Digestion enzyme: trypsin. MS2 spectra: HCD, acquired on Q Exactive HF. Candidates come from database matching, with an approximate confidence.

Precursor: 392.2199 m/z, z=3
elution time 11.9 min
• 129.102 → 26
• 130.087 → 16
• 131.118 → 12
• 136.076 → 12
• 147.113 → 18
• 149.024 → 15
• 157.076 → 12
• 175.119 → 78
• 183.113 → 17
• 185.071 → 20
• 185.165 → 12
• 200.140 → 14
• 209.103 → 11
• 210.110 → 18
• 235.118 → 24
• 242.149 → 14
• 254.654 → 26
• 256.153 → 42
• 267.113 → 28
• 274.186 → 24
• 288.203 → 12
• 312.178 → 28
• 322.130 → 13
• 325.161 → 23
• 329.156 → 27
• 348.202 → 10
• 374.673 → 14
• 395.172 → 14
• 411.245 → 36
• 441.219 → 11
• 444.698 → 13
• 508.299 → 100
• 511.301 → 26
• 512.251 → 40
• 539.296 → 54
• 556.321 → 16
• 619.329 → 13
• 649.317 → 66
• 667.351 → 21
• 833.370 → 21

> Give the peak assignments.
{"175.119": "y1 +R", "274.186": "y2 +V", "411.245": "y3 +H", "508.299": "y4 +P", "254.654": "y4^2", "329.156": "b3 +DGR", "539.296": "b5 +PL", "667.351": "b6 +Q", "619.329": "y5-NH3", "511.301": "a5"}

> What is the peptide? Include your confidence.
DGRPLQPHVR
Assignment confidence: very strong